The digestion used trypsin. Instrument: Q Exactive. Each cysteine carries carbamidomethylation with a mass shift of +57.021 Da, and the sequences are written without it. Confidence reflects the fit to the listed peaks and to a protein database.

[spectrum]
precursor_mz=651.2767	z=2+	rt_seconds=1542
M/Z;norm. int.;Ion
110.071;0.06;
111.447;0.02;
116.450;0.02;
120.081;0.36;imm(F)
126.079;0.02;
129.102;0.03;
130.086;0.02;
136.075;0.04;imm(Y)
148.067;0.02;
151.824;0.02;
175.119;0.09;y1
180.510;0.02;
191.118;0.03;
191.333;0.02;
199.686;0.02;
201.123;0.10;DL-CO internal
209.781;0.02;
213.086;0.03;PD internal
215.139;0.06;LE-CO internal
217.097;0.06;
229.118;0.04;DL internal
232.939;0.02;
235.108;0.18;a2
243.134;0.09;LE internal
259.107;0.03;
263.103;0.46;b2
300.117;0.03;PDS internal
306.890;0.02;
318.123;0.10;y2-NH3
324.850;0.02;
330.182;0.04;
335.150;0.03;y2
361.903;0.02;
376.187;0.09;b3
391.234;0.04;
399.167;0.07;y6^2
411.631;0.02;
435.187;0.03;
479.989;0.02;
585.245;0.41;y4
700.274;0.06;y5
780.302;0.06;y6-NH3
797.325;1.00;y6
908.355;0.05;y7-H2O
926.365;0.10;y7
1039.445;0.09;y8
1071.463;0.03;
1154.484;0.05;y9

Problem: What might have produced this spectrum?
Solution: FDLEPDSYCR [99%]

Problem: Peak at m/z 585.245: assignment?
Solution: You are looking at y4 at m/z 585.245, which corresponds to the last 4 residues (SYCR), charge 1+.